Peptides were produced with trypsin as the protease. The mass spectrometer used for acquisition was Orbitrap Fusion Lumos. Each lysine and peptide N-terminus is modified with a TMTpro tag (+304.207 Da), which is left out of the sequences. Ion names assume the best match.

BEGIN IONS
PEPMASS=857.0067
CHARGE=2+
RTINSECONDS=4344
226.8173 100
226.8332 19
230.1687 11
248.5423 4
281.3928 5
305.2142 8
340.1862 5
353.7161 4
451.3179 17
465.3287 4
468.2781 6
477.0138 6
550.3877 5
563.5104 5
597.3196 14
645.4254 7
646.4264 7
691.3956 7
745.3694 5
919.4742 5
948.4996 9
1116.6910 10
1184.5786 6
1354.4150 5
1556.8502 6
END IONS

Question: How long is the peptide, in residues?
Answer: 9 residues in total.

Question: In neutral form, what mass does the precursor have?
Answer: It comes to 1711.999 Da, via (m/z − 1.00728) × 2.

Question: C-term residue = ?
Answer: That is lysine (K).

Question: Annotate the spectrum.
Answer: 451.3179 -> y1 +K, 550.3877 -> y2 +V, 1116.6910 -> y7, 468.2781 -> b1 +Y, 597.3196 -> b2 +E, 305.2142 -> intact tag

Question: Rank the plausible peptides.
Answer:
* YEPIQIDVK 98%

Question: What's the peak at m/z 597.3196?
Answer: m/z 597.3196 is identified as b2, representing the first 2 residues (YE), charge 1+.